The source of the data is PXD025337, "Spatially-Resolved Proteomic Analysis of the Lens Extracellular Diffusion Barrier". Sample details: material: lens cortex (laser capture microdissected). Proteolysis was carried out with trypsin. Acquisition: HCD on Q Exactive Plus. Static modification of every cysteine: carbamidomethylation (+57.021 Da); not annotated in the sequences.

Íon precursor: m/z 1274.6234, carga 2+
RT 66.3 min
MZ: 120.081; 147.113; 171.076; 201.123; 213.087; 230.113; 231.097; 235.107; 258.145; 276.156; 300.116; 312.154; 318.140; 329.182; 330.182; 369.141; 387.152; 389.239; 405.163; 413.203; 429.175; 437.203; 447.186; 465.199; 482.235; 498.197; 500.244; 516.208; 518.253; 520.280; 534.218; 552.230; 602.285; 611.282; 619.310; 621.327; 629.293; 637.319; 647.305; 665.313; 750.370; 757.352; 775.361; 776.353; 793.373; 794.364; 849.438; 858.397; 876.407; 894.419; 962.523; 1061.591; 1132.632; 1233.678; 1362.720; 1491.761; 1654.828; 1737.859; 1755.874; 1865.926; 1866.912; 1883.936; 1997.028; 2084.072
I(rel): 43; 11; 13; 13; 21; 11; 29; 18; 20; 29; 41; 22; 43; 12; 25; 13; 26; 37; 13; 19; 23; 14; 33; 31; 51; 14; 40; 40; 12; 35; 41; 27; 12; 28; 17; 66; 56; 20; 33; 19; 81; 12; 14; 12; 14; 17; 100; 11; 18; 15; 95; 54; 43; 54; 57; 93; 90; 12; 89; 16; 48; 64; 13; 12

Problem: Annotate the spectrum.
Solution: y1+ +K 147.113 | y2+ +E 276.156 | y3+ +I 389.239 | y4+ +M 520.280 | y5+ +T 621.327 | y6+ +E 750.370 | y7+ +V 849.438 | y8+ +I 962.523 | y9+ +V 1061.591 | y10+ +A 1132.632 | y11+ +T 1233.678 | y12+ +E 1362.720 | y13+ +E 1491.761 | y14+ +Y 1654.828 | y15+ +T 1755.874 | y16+ +Q 1883.936 | y17+ +I 1997.028 | b2+ +FS 235.107 | b4+ +TE 465.199 | b5+ +S 552.230 | b6+ +I 665.313 | b7+ +Q 793.373 | b8+ +T 894.419 | y2-H2O+ 258.145 | y15-H2O+ 1737.859 | y16-H2O+ 1865.926 | y16-NH3+ 1866.912 | b4-H2O+ 447.186 | b5-H2O+ 534.218 | b6-H2O+ 647.305 | b7-H2O+ 775.361 | b7-NH3+ 776.353 | b8-H2O+ 876.407 | a4+ 437.203 | a6+ 637.319 | internal SI 201.123 | internal TE-H2O 213.087 | internal QT 230.113 | internal TE 231.097 | internal SIQ 329.182 | internal STES 405.163 | immonium F 120.081

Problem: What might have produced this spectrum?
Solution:
- FSTESIQTYEETAVIVETMIEK [99%]

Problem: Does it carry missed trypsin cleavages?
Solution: There are none.

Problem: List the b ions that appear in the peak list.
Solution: b2, b4, b5, b6, b7 and b8.

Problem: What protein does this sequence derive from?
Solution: Filensin (BFSP1, Q06002), residues 720 to 741.

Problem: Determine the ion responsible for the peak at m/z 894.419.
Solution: m/z 894.419 corresponds to b8+, i.e. the first 8 residues (FSTESIQT), charge 1+.